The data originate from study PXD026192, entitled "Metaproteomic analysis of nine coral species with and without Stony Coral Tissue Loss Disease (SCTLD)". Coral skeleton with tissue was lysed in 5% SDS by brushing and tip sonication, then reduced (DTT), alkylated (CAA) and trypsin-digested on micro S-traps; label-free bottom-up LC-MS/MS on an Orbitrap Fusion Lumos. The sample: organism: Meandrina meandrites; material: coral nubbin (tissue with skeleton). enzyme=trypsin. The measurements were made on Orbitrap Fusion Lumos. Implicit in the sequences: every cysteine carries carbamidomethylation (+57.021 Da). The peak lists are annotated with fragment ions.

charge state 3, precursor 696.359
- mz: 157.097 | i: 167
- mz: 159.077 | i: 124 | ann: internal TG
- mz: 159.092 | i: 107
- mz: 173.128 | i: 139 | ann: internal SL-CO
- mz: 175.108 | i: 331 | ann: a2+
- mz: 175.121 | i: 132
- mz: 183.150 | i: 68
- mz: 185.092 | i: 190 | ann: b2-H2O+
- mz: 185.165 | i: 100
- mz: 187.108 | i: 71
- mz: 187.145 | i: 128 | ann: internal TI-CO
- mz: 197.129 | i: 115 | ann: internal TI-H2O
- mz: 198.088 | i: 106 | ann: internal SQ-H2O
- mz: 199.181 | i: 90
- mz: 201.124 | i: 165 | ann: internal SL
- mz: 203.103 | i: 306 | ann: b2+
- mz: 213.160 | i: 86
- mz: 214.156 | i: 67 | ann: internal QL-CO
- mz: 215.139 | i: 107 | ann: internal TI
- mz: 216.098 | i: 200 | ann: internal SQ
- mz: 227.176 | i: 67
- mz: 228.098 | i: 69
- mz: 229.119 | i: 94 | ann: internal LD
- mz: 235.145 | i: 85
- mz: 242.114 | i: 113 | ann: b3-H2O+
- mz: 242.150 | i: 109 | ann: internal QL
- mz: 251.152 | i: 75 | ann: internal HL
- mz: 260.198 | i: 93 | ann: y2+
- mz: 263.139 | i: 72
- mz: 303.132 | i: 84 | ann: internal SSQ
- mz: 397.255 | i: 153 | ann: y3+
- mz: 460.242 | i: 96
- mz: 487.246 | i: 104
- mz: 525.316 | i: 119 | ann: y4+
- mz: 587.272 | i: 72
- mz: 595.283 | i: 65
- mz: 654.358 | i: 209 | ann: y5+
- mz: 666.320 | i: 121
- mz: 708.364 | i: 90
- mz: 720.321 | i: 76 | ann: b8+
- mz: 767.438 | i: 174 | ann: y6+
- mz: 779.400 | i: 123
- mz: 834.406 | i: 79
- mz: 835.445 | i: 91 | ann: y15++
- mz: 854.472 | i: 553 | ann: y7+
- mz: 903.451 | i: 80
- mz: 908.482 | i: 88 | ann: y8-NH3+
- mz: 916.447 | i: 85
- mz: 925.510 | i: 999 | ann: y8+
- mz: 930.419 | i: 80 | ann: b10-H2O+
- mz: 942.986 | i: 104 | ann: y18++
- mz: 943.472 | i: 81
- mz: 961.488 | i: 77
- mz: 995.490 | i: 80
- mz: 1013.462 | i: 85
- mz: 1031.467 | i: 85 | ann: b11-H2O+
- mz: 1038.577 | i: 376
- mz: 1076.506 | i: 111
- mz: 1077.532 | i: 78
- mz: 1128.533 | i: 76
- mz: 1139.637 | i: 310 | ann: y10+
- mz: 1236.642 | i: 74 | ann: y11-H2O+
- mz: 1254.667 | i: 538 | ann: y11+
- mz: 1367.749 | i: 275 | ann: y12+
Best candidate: TTGSASSQLDTIASLEQHLK, very strong
Backbone bonds with an ion: 12 of 19
Measured neutral mass: 2086.055 Da
Order taken from the database: G3-A5, S6-Q8, T11-I12, L19-K20